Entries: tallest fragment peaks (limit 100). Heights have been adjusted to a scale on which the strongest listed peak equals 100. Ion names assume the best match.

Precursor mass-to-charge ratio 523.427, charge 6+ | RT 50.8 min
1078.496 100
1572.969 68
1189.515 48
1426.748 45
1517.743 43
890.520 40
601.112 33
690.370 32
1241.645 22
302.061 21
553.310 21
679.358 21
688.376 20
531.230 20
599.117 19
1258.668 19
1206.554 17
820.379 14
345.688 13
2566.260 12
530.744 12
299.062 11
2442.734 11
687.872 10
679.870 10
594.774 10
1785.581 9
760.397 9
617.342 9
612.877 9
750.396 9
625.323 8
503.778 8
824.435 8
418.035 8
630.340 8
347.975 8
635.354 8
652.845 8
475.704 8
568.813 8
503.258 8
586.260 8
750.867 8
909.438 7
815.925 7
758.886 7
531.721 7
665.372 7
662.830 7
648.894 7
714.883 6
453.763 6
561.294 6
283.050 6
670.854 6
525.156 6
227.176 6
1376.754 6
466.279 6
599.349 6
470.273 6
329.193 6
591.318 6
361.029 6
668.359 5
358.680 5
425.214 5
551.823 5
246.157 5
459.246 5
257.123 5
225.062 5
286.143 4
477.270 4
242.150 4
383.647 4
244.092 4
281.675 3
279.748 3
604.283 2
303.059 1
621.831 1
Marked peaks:
1078.496,y9+
690.370,y5+
553.310,y4+
1258.668,b12+
1206.554,y10+
345.688,y5++
530.744,y9-H2O++
594.774,y10-H2O++
750.867,b14-NH3++
815.925,b15++
670.854,b13-NH3++
466.279,y3+
257.123,b3+
286.143,internal DGL
244.092,internal ADG
Best candidate: NAADGLKGRVFEVC[Carbamidomethyl]LADLQGSEDHSYRK
Probability correct: 90%
Also possible: none close
Modified residues: carbamidomethylation on C14
Formula: C133H211N41O45S
Calculated monoisotopic mass: 3134.5203 Da
Intensity explained: 25%
Bonds covered: 8 of 27
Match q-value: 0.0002
Taxon: Candida albicans
Precursor neutral mass: 3134.518 Da

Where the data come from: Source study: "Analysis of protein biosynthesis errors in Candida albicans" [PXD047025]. Sample source (organism): Candida albicans. The study develops mass spectrometry and bioinformatics pipelines to detect low-level amino acid misincorporation across the Candida albicans proteome. It compares a wild-type strain with an engineered strain that misincorporates leucine at high levels at CUG codons. Each lysate was split into 8 gel fractions, and the fractions were reinjected using exclusion lists. Sample details: strain: T0; genotype: wild type; material: cells; medium: YPD; time: exponential phase (OD 1.0-1.5). The digesting enzyme was trypsin. The experiment used Q Exactive as its mass spectrometer.